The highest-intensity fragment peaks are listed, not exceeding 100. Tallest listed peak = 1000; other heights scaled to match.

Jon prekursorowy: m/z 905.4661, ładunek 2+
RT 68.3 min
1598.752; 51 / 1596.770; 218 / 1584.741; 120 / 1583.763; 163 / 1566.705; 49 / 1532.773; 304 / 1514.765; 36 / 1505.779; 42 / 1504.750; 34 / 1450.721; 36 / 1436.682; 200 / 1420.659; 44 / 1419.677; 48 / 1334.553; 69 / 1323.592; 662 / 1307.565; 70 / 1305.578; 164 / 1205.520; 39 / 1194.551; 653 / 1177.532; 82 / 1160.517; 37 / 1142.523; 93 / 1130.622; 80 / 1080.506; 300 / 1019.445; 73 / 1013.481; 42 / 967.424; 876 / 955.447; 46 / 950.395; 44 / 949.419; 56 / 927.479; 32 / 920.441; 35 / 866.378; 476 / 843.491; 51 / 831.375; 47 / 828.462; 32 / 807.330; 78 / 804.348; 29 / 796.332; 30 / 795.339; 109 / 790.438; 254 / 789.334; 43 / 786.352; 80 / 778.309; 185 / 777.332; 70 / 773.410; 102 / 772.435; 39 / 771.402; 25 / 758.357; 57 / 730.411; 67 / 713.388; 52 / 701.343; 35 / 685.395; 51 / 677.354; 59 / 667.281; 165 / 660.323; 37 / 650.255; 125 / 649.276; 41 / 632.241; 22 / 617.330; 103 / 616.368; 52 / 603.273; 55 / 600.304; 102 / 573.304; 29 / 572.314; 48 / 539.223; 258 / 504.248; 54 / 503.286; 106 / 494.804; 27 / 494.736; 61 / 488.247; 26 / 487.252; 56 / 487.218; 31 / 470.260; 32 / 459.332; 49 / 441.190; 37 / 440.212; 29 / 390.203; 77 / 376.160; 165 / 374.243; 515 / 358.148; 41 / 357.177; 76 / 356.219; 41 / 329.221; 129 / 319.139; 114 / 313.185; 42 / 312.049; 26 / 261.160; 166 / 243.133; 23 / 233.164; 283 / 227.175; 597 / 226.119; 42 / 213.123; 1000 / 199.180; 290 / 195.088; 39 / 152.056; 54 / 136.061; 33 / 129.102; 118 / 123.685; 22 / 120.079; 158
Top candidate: ILFIENLTAQQYGHY (prob. 99%)
Formula: C85H124N20O24
Cleavages seen: 12 of 14
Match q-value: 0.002
Protein: Semaphorin-7A (SEMA7A, O75326)
Protein's organism: Homo sapiens
Order taken from the database: H14-Y15
Peak annotations:
m/z 967.424: y8
m/z 1323.592: y11
m/z 1194.551: y10
m/z 227.175: b2
m/z 374.243: b3
m/z 866.378: y7
m/z 1080.506: y9
m/z 199.180: a2
m/z 233.164: int(LF-CO)
m/z 539.223: y4
m/z 1436.682: y12
m/z 778.309: y6-NH3
m/z 261.160: int(LF)
m/z 376.160: y3
m/z 667.281: y5
m/z 1305.578: y11-H2O
m/z 120.079: imm F
m/z 650.255: y5-NH3
m/z 319.139: y2
m/z 795.339: y6
m/z 503.286: int(LFIE)
m/z 1177.532: y10-NH3
m/z 390.203: int(FIE)
m/z 357.177: int(IEN)
m/z 730.411: b6
m/z 949.419: y8-H2O
m/z 504.248: int(FIEN)
m/z 616.368: b5
m/z 713.388: b6-NH3
m/z 843.491: b7
m/z 1566.705: y13-NH3
m/z 950.395: y8-NH3
m/z 358.148: y3-H2O
m/z 195.088: int(GH)
m/z 470.260: int(IENL)
m/z 243.133: int(IE)

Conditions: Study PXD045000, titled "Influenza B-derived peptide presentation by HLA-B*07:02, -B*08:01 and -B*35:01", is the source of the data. The biological material was derived from Homo sapiens. The sample: strain: C1R.B*35:01; material: B-lymphoblastoid cells; genotype: transfected with HLA-B*35:01; treatment: uninfected; extract: HLA class I peptides immunopurified with W6/32 antibody; fraction: pool 8. These peptides were analyzed without prior protease digestion. The spectra were recorded on Q Exactive.